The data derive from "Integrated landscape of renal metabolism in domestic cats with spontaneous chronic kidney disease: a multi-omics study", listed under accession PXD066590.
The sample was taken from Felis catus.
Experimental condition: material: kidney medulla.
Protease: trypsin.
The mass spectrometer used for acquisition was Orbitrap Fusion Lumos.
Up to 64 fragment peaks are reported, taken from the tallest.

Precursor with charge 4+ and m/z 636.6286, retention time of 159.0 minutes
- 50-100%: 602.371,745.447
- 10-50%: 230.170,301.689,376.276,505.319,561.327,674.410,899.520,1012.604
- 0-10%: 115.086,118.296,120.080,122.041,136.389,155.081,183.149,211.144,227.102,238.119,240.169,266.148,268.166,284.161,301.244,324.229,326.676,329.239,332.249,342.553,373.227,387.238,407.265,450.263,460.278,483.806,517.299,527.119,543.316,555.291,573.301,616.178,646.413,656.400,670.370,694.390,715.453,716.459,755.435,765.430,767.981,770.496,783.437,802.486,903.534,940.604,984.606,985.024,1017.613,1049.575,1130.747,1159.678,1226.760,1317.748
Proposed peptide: [+229.1629]-VMTIAPGLFGTPLLTSLPEK[+229.1629], probability 0.99
Matched intensity: 82%
Bonds covered: 15 of 19
Source protein: Ketoreductase domain-containing protein (HSD17B10, A0ABI7W894)
Location: 193-212
Taxon: Felis catus
Precursor neutral mass: 2542.485 Da
Order not shown by the fragments: P6-G7, G10-T11, P12-L14
Peak annotations: {"602.371": "y3", "745.447": "b5", "674.410": "b4", "376.276": "y1", "561.327": "b3", "301.689": "y3²⁺", "899.520": "b7", "505.319": "y2", "230.170": "tag ion", "1012.604": "b8", "120.080": "imm F", "211.144": "internal-PL", "656.400": "b4-H2O", "543.316": "b3-H2O", "155.081": "internal-PG", "183.149": "internal-PL-CO", "268.166": "internal-PGL", "903.534": "y6", "1317.748": "b11", "329.239": "b1", "460.278": "b2", "573.301": "internal-PGLFGT", "802.486": "y5", "646.413": "a4", "715.453": "y4", "1159.678": "b9", "324.229": "internal-PLL", "1226.760": "y9", "984.606": "a8", "227.102": "internal-PE", "301.244": "a1"}